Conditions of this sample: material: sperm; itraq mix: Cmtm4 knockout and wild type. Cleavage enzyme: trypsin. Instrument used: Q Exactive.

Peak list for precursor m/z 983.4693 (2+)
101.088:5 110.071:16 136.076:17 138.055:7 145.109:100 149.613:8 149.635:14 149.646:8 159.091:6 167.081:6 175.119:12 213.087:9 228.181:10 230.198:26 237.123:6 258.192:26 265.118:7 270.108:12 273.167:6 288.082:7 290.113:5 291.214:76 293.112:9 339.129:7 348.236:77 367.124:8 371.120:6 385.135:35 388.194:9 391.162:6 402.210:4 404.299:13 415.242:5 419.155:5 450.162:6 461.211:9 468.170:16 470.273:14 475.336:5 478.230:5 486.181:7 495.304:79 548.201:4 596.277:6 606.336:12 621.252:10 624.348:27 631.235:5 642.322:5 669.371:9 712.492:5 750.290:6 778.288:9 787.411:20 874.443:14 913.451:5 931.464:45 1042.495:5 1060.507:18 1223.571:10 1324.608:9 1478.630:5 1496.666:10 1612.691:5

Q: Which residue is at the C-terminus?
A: K (lysine).

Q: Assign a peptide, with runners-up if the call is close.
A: (+144.10)-LPN(+0.98)GDTYEGSYEFGK(+144.10)
Estimated confidence: 0.98

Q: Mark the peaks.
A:
291.21  y1
348.24  y2
495.30  y3
624.35  y4
787.41  y5
874.44  y6
931.46  y7
1060.51  y8
1223.57  y9
1324.61  y10
1496.67  y12
258.19  b1
470.27  b3
642.32  b5
606.34  y4-H2O
913.45  y7-H2O
1042.50  y8-H2O
230.20  a1
213.09  int(PN(+0.98))
237.12  int(TY-CO)
265.12  int(TY)
270.11  int(PN(+0.98)G)
288.08  int(N(+0.98)GD)
293.11  int(YE)
385.14  int(PN(+0.98)GD)
486.18  int(PN(+0.98)GDT)
136.08  Y immonium
145.11  whole tag

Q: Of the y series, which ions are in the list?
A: y1, y2, y3, y4, y5, y6, y7, y8, y9, y10 and y12.

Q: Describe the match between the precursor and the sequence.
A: Calc. m/z 983.4696, error -0.3 ppm.